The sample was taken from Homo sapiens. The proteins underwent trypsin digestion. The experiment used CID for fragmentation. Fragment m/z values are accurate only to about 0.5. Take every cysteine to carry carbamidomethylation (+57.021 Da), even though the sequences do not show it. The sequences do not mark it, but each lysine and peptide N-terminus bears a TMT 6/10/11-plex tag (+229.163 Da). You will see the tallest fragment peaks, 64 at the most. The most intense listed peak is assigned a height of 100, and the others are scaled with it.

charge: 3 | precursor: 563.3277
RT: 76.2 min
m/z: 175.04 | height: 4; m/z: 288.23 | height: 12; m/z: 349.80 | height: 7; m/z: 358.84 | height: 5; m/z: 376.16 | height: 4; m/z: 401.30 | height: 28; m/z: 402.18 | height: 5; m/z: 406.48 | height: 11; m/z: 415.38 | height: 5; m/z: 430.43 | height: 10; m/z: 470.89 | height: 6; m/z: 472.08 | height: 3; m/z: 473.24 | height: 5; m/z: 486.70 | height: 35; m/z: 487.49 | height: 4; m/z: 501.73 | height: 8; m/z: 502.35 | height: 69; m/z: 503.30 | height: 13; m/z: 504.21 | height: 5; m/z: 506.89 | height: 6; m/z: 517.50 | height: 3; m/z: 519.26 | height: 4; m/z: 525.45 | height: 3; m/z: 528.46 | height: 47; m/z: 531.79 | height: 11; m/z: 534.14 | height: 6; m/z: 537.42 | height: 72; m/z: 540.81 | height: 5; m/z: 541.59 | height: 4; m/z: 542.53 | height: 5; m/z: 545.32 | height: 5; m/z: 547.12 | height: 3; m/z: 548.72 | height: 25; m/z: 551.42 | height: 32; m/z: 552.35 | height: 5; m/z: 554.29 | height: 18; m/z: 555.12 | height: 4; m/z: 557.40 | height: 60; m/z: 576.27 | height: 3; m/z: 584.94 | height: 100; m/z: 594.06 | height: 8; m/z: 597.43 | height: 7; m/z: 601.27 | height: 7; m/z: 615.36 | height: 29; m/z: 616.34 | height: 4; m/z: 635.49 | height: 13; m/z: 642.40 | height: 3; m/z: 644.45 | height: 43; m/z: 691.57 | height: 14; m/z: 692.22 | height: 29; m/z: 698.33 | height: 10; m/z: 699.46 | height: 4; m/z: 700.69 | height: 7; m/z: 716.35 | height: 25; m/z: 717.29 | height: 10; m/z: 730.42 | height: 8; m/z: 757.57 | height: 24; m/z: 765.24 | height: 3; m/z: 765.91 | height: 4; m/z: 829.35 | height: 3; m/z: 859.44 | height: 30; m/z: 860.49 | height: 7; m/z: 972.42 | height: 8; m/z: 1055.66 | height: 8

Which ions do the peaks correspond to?
y_1 175.04; y_2 288.23; y_3 401.30; y_4 502.35; y_5 615.36; y_6 716.35; y_6++ 358.84; y_7++ 415.38; b_3 601.27; b_4 730.42; b_5 859.44; b_5++ 430.43; b_6 972.42; b_6++ 486.70; b_7++ 537.42; b_9++ 644.45; b_11++ 757.57; y_5-H2O 597.43; y_7-H2O++ 406.48; b_7-H2O 1055.66; b_7-H2O++ 528.46; b_8-H2O++ 584.94; b_9-H2O++ 635.49; precursor-H2O+++ 557.40; y_3 M+1 402.18; y_4 M+1 503.30; y_5 M+1 616.34; y_6 M+1 717.29; b_5 M+1 860.49

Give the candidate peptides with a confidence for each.
1. IEEEELTLTILR | 99%